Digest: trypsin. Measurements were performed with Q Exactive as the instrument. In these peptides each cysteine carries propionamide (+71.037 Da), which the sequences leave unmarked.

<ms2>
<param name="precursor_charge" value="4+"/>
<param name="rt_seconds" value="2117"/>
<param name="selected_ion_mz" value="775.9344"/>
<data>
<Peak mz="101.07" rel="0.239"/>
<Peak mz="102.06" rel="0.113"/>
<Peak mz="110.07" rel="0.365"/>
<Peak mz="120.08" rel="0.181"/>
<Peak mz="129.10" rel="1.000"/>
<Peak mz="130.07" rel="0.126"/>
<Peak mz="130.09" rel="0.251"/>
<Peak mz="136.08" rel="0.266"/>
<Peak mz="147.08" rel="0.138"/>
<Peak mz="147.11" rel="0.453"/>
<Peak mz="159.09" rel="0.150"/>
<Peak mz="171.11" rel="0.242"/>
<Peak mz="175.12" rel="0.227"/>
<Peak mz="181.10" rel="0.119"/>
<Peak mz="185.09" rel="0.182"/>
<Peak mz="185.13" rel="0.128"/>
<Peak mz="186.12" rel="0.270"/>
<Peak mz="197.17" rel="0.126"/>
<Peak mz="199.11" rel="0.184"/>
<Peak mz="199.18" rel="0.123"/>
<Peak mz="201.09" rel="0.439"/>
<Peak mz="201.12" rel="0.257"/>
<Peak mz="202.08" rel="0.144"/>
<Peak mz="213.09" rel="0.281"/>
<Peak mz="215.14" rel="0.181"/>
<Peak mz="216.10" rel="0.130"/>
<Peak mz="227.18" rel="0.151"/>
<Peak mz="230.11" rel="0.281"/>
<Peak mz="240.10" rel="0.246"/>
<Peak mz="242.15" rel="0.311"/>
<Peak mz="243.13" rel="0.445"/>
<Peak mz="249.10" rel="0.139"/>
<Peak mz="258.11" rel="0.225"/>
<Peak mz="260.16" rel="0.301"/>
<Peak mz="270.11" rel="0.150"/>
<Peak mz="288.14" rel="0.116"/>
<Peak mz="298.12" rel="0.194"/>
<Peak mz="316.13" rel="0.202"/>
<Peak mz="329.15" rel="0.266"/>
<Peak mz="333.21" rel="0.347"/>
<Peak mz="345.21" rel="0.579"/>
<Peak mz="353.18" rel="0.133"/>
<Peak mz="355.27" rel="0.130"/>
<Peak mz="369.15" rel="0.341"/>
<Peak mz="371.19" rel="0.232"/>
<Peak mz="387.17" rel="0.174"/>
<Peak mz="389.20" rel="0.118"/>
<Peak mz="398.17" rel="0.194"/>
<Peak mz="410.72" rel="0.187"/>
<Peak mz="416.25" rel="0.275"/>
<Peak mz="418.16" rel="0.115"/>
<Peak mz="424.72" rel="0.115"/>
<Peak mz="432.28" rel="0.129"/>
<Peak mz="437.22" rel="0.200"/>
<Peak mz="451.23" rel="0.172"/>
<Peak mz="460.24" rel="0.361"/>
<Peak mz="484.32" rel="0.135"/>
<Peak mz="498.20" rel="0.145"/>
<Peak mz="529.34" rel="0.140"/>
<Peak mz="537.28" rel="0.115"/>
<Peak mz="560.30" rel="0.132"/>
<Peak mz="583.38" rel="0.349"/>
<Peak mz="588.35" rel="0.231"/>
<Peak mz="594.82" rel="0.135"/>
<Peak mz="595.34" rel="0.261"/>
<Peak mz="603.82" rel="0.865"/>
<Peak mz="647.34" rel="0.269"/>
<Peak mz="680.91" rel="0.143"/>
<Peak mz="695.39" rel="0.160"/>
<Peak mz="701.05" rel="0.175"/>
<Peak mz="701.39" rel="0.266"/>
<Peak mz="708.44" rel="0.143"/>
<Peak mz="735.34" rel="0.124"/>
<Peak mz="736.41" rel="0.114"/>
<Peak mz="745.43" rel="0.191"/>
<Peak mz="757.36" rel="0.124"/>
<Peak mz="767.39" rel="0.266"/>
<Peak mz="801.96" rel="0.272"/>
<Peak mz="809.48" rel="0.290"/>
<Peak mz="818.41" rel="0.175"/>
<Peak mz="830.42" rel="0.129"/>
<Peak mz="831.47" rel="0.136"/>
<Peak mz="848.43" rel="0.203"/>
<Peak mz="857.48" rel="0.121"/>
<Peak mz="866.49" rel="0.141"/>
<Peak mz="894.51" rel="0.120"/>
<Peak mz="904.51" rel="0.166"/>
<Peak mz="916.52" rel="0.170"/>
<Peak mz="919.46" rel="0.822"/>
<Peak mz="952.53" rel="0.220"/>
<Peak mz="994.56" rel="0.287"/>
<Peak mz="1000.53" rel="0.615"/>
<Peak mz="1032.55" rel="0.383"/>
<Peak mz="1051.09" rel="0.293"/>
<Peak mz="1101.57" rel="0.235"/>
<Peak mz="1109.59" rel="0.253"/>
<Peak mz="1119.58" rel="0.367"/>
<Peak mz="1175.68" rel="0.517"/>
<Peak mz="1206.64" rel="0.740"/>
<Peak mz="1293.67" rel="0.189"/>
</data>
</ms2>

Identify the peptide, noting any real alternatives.
#1 KILEVSNTDPTATQLEGKPLADHLLAPTK, 90%

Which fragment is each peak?
147.11 (y1) | 345.21 (y3) | 416.25 (y4) | 529.34 (y5) | 894.51 (y8) | 1175.68 (y11) | 588.35 (y11++) | 680.91 (y13++) | 745.43 (y14++) | 801.96 (y15++) | 916.52 (y17++) | 1051.09 (y20++) | 701.05 (y20+++) | 355.27 (b3) | 484.32 (b4) | 583.38 (b5) | 1000.53 (b9) | 736.41 (b21+++) | 129.10 (y1-H2O) | 130.09 (y1-NH3) | 857.48 (y16-NH3++) | 353.18 (internal-QLE-H2O) | 371.19 (internal-QLE) | 418.16 (internal-SNTD) | 101.07 (imm(Q)) | 102.06 (imm(E)) | 110.07 (imm(H)) | 701.39 (y20+++ isotope)
Probably co-isolated: TPTHPNSLALSPDGQTLYVSVK [z=3] - 199.11 (b2) | 333.21 (y3) | 432.28 (y4) | 437.22 (b4) | 809.48 (y7) | 848.43 (b8) | 919.46 (b9) | 994.56 (y9) | 1032.55 (b10) | 1109.59 (y10) | 1119.58 (b11) | 1206.64 (y11)